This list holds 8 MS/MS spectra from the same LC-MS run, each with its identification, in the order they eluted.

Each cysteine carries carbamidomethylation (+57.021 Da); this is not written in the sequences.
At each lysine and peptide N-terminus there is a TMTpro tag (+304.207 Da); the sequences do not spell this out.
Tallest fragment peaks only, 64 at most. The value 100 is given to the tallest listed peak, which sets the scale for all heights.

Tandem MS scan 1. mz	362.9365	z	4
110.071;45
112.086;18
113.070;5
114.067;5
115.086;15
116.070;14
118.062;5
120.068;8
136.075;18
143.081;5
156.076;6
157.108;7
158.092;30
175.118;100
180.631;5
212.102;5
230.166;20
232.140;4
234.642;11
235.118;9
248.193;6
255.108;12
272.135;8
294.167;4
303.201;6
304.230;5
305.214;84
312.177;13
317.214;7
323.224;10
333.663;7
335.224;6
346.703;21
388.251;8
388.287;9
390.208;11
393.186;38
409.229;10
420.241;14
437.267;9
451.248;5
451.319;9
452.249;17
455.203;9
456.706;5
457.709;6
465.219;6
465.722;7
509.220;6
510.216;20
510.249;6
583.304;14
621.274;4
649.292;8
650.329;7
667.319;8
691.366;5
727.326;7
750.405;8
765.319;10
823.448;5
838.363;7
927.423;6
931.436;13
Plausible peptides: {"M[+15.9949]VAEDDRHR": "99%"}
Error: +0.4 ppm
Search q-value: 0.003
Taxon: Mus musculus
Marked peaks:
110.071;45 immonium H
112.086;18 immonium R-17
113.070;5 none
114.067;5 none
115.086;15 none
116.070;14 none
118.062;5 none
120.068;8 none
136.075;18 none
143.081;5 none
156.076;6 none
157.108;7 y1-18
158.092;30 y1-17
175.118;100 y1
180.631;5 none
212.102;5 none
230.166;20 none
232.140;4 none
234.642;11 y3^2
235.118;9 none
248.193;6 none
255.108;12 none
272.135;8 none
294.167;4 y2-18
303.201;6 none
304.230;5 none
305.214;84 tag ion
312.177;13 y2
317.214;7 none
323.224;10 none
333.663;7 none
335.224;6 none
346.703;21 none
388.251;8 none
388.287;9 none
390.208;11 none
393.186;38 none
409.229;10 none
420.241;14 none
437.267;9 none
451.248;5 y3-17
451.319;9 none
452.249;17 b1
455.203;9 none
456.706;5 none
457.709;6 none
465.219;6 none
465.722;7 none
509.220;6 none
510.216;20 none
510.249;6 none
583.304;14 y4
621.274;4 none
649.292;8 none
650.329;7 none
667.319;8 none
691.366;5 none
727.326;7 none
750.405;8 none
765.319;10 none
823.448;5 none
838.363;7 none
927.423;6 none
931.436;13 none

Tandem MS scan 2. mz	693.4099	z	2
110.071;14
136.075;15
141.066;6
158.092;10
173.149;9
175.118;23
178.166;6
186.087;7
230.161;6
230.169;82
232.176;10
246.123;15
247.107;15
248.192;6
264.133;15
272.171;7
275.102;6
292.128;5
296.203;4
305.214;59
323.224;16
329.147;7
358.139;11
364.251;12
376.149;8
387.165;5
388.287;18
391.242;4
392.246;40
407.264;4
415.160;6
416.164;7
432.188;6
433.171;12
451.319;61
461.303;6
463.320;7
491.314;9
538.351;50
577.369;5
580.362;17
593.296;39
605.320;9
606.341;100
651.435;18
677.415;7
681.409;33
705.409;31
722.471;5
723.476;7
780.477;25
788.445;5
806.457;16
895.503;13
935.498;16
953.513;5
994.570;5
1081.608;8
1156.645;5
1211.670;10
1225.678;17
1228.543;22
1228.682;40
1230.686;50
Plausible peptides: {"SVDVTEK": "99%"}
Error: -0.5 ppm
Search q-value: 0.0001
Marked peaks:
110.071;14 none
136.075;15 none
141.066;6 none
158.092;10 none
173.149;9 none
175.118;23 none
178.166;6 none
186.087;7 none
230.161;6 none
230.169;82 none
232.176;10 none
246.123;15 none
247.107;15 none
248.192;6 none
264.133;15 none
272.171;7 none
275.102;6 none
292.128;5 none
296.203;4 none
305.214;59 tag ion
323.224;16 none
329.147;7 none
358.139;11 none
364.251;12 a1
376.149;8 none
387.165;5 none
388.287;18 none
391.242;4 none
392.246;40 b1
407.264;4 none
415.160;6 none
416.164;7 none
432.188;6 none
433.171;12 none
451.319;61 y1
461.303;6 none
463.320;7 a2
491.314;9 b2
538.351;50 none
577.369;5 none
580.362;17 y2
593.296;39 none
605.320;9 none
606.341;100 b3
651.435;18 none
677.415;7 a4
681.409;33 y3
705.409;31 b4
722.471;5 none
723.476;7 none
780.477;25 y4
788.445;5 b5-18
806.457;16 b5
895.503;13 y5
935.498;16 b6
953.513;5 none
994.570;5 y6
1081.608;8 none
1156.645;5 none
1211.670;10 none
1225.678;17 none
1228.543;22 none
1228.682;40 none
1230.686;50 none

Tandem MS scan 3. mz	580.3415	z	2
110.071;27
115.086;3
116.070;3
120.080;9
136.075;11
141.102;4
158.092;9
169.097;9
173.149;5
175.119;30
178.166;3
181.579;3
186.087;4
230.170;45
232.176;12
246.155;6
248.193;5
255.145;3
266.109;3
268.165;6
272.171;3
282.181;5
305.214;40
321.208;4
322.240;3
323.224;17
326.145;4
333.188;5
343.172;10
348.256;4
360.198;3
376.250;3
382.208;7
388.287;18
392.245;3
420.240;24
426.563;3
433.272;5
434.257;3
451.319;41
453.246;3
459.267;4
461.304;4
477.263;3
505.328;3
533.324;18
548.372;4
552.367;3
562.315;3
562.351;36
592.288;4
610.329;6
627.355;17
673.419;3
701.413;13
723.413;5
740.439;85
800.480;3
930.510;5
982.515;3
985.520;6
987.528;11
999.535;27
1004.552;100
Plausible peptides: {"DLPAVNAR": "99%"}
Error: +0.2 ppm
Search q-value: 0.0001
Marked peaks:
110.071;27 none
115.086;3 none
116.070;3 none
120.080;9 none
136.075;11 none
141.102;4 none
158.092;9 y1-17
169.097;9 none
173.149;5 none
175.119;30 y1
178.166;3 none
181.579;3 none
186.087;4 none
230.170;45 none
232.176;12 none
246.155;6 y2
248.193;5 none
255.145;3 none
266.109;3 none
268.165;6 internal PAV
272.171;3 none
282.181;5 internal LPA
305.214;40 tag ion
321.208;4 none
322.240;3 none
323.224;17 none
326.145;4 none
333.188;5 none
343.172;10 y3-17
348.256;4 none
360.198;3 y3
376.250;3 none
382.208;7 internal PAVN
388.287;18 none
392.245;3 a1
420.240;24 b1
426.563;3 none
433.272;5 none
434.257;3 none
451.319;41 none
453.246;3 internal PAVNA
459.267;4 y4
461.304;4 none
477.263;3 none
505.328;3 a2
533.324;18 b2
548.372;4 none
552.367;3 none
562.315;3 none
562.351;36 none
592.288;4 none
610.329;6 y6-17
627.355;17 y6
673.419;3 a4
701.413;13 b4
723.413;5 y7-17
740.439;85 y7
800.480;3 b5
930.510;5 none
982.515;3 none
985.520;6 none
987.528;11 none
999.535;27 none
1004.552;100 none

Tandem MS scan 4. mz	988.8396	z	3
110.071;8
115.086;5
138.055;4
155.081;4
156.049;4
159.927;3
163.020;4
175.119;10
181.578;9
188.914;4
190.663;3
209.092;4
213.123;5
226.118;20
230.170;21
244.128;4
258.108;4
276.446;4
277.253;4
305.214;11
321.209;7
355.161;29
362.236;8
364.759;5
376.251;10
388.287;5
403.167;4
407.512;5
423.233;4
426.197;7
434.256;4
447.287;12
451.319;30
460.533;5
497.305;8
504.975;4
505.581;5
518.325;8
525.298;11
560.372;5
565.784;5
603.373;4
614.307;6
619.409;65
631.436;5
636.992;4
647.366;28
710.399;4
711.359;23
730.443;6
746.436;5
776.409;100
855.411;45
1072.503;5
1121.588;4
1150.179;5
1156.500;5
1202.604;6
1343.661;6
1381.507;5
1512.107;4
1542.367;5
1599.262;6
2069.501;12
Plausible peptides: {"AAAEEPQEAAAASDGTAESGVQPAK": "90%"}
Error: +0.0 ppm
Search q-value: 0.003
Taxon: Mus musculus
Marked peaks:
110.071;8 none
115.086;5 none
138.055;4 none
155.081;4 none
156.049;4 none
159.927;3 none
163.020;4 none
175.119;10 none
181.578;9 none
188.914;4 none
190.663;3 none
209.092;4 none
213.123;5 none
226.118;20 internal SGV-18
230.170;21 none
244.128;4 internal SGV
258.108;4 none
276.446;4 none
277.253;4 none
305.214;11 tag ion
321.209;7 none
355.161;29 internal EPQ
362.236;8 none
364.759;5 none
376.251;10 b1
388.287;5 none
403.167;4 none
407.512;5 none
423.233;4 none
426.197;7 internal PQEA
434.256;4 none
447.287;12 b2
451.319;30 y1
460.533;5 none
497.305;8 none
504.975;4 none
505.581;5 none
518.325;8 b3
525.298;11 none
560.372;5 none
565.784;5 none
603.373;4 none
614.307;6 none
619.409;65 y3
631.436;5 none
636.992;4 none
647.366;28 b4
710.399;4 none
711.359;23 none
730.443;6 y4-17
746.436;5 none
776.409;100 b5
855.411;45 none
1072.503;5 none
1121.588;4 none
1150.179;5 none
1156.500;5 none
1202.604;6 none
1343.661;6 b11
1381.507;5 none
1512.107;4 none
1542.367;5 none
1599.262;6 none
2069.501;12 none

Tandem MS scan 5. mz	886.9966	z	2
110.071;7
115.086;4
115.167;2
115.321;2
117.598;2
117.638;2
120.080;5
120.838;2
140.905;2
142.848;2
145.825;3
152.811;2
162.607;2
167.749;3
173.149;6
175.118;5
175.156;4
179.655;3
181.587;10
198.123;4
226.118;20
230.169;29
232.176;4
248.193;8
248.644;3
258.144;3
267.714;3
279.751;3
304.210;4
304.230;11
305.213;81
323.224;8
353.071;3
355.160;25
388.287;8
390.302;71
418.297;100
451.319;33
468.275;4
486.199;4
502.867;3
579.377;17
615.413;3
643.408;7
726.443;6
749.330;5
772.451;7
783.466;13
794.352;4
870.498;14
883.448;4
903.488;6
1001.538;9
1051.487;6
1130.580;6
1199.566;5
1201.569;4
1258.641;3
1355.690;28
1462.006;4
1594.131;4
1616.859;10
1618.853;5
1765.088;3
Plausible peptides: {"LPQEMSGFQK": "99%"}
Error: -0.1 ppm
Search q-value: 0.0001
Taxon: Mus musculus
Marked peaks:
110.071;7 none
115.086;4 none
115.167;2 none
115.321;2 none
117.598;2 none
117.638;2 none
120.080;5 immonium F
120.838;2 none
140.905;2 none
142.848;2 none
145.825;3 none
152.811;2 none
162.607;2 none
167.749;3 none
173.149;6 none
175.118;5 none
175.156;4 none
179.655;3 none
181.587;10 none
198.123;4 internal PQ-28
226.118;20 internal PQ
230.169;29 none
232.176;4 none
248.193;8 none
248.644;3 none
258.144;3 none
267.714;3 none
279.751;3 none
304.210;4 none
304.230;11 none
305.213;81 tag ion
323.224;8 none
353.071;3 none
355.160;25 internal PQE
388.287;8 none
390.302;71 a1
418.297;100 b1
451.319;33 y1
468.275;4 none
486.199;4 internal PQEM
502.867;3 none
579.377;17 y2
615.413;3 a3
643.408;7 b3
726.443;6 y3
749.330;5 none
772.451;7 b4
783.466;13 y4
794.352;4 none
870.498;14 y5
883.448;4 none
903.488;6 b5
1001.538;9 y6
1051.487;6 none
1130.580;6 y7
1199.566;5 none
1201.569;4 none
1258.641;3 y8
1355.690;28 y9
1462.006;4 none
1594.131;4 none
1616.859;10 none
1618.853;5 none
1765.088;3 none

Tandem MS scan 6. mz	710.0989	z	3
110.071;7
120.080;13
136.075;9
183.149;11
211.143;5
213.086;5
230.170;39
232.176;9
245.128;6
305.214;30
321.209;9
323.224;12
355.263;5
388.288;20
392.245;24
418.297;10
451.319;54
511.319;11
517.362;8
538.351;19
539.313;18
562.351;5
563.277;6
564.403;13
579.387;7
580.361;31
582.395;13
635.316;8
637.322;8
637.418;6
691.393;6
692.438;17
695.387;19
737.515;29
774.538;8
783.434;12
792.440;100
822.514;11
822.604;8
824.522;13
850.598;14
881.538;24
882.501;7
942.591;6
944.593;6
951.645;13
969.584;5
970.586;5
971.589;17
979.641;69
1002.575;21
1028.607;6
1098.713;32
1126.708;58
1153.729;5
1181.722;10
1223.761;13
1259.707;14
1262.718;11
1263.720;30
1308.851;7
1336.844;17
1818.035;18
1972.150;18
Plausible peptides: {"KIEFPLPDEK": "99%"}
Error: -0.6 ppm
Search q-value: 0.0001
Taxon: Mus musculus
Marked peaks:
110.071;7 none
120.080;13 immonium F
136.075;9 none
183.149;11 internal PL-28
211.143;5 internal PL
213.086;5 internal PD
230.170;39 none
232.176;9 none
245.128;6 internal FP
305.214;30 tag ion
321.209;9 none
323.224;12 none
355.263;5 none
388.288;20 none
392.245;24 none
418.297;10 none
451.319;54 y1
511.319;11 none
517.362;8 none
538.351;19 none
539.313;18 none
562.351;5 y2-18
563.277;6 none
564.403;13 none
579.387;7 none
580.361;31 y2
582.395;13 none
635.316;8 none
637.322;8 none
637.418;6 none
691.393;6 none
692.438;17 none
695.387;19 y3
737.515;29 b1
774.538;8 none
783.434;12 none
792.440;100 y4
822.514;11 none
822.604;8 a2
824.522;13 none
850.598;14 b2
881.538;24 none
882.501;7 none
942.591;6 none
944.593;6 none
951.645;13 a3
969.584;5 none
970.586;5 none
971.589;17 none
979.641;69 b3
1002.575;21 y6
1028.607;6 none
1098.713;32 a4
1126.708;58 b4
1153.729;5 none
1181.722;10 none
1223.761;13 b5
1259.707;14 none
1262.718;11 none
1263.720;30 none
1308.851;7 a6
1336.844;17 b6
1818.035;18 none
1972.150;18 none

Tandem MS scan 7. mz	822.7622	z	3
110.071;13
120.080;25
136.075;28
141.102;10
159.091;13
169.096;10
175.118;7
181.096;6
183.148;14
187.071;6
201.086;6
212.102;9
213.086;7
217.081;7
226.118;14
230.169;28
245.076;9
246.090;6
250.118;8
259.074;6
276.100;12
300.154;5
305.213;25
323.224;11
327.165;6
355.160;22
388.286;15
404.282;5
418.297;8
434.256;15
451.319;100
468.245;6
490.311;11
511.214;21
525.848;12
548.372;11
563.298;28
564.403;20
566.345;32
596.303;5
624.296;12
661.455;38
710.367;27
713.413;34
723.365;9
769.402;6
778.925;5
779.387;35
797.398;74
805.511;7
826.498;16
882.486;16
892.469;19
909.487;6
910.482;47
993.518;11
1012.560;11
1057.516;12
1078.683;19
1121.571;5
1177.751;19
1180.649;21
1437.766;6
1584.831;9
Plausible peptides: {"EEFSIM[+15.9949]QTPAGELFDK": "99%"}
Error: +0.1 ppm
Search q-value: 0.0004
Taxon: Mus musculus
Marked peaks:
110.071;13 none
120.080;25 immonium F
136.075;28 none
141.102;10 internal PA-28
159.091;13 none
169.096;10 internal PA
175.118;7 none
181.096;6 none
183.148;14 none
187.071;6 internal GE
201.086;6 none
212.102;9 none
213.086;7 none
217.081;7 none
226.118;14 internal PAG
230.169;28 none
245.076;9 none
246.090;6 none
250.118;8 none
259.074;6 none
276.100;12 internal M[+15.9949]Q
300.154;5 internal GEL
305.213;25 tag ion
323.224;11 none
327.165;6 internal QTP
355.160;22 internal PAGE
388.286;15 none
404.282;5 none
418.297;8 none
434.256;15 b1
451.319;100 y1
468.245;6 internal PAGEL
490.311;11 none
511.214;21 none
525.848;12 none
548.372;11 none
563.298;28 b2
564.403;20 none
566.345;32 y2
596.303;5 none
624.296;12 none
661.455;38 none
710.367;27 b3
713.413;34 y3
723.365;9 none
769.402;6 a4
778.925;5 none
779.387;35 b4-18
797.398;74 b4
805.511;7 none
826.498;16 y4
882.486;16 a5
892.469;19 b5-18
909.487;6 none
910.482;47 b5
993.518;11 b6-64
1012.560;11 y6
1057.516;12 b6
1078.683;19 none
1121.571;5 b7-64
1177.751;19 none
1180.649;21 y8
1437.766;6 none
1584.831;9 none

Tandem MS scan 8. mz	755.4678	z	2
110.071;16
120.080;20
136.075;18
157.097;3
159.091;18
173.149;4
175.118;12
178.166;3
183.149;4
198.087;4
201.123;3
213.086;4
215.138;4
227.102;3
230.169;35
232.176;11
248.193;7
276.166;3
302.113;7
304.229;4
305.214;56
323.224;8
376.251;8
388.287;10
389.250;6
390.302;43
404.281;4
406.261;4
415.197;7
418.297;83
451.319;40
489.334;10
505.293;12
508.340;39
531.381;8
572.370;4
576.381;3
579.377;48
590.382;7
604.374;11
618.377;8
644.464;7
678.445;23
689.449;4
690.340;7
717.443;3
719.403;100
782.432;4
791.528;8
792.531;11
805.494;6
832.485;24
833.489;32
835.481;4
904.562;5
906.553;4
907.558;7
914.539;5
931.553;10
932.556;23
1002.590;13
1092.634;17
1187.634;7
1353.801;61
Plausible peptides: {"LWDLVAGK": "99%"}
Error: -0.1 ppm
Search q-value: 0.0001
Taxon: Mus musculus
Marked peaks:
110.071;16 none
120.080;20 none
136.075;18 none
157.097;3 none
159.091;18 immonium W
173.149;4 none
175.118;12 none
178.166;3 none
183.149;4 none
198.087;4 none
201.123;3 none
213.086;4 none
215.138;4 none
227.102;3 none
230.169;35 none
232.176;11 none
248.193;7 none
276.166;3 none
302.113;7 internal WD
304.229;4 none
305.214;56 tag ion
323.224;8 none
376.251;8 none
388.287;10 none
389.250;6 none
390.302;43 a1
404.281;4 none
406.261;4 none
415.197;7 internal WDL
418.297;83 b1
451.319;40 y1
489.334;10 none
505.293;12 none
508.340;39 y2
531.381;8 none
572.370;4 none
576.381;3 a2
579.377;48 y3
590.382;7 none
604.374;11 b2
618.377;8 none
644.464;7 none
678.445;23 y4
689.449;4 none
690.340;7 none
717.443;3 none
719.403;100 b3
782.432;4 none
791.528;8 y5
792.531;11 none
805.494;6 none
832.485;24 b4
833.489;32 none
835.481;4 none
904.562;5 none
906.553;4 y6
907.558;7 none
914.539;5 none
931.553;10 b5
932.556;23 none
1002.590;13 b6
1092.634;17 y7
1187.634;7 none
1353.801;61 none

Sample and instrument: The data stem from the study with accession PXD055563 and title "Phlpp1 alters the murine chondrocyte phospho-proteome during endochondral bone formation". Species: Mus musculus. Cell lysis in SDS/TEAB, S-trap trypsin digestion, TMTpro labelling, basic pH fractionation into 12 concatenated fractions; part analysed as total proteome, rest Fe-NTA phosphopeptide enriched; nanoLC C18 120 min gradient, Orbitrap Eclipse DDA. Sample conditions: material: chondrocytes; extract: total protein (unenriched); fraction: 11. Digestion of the proteins employed trypsin.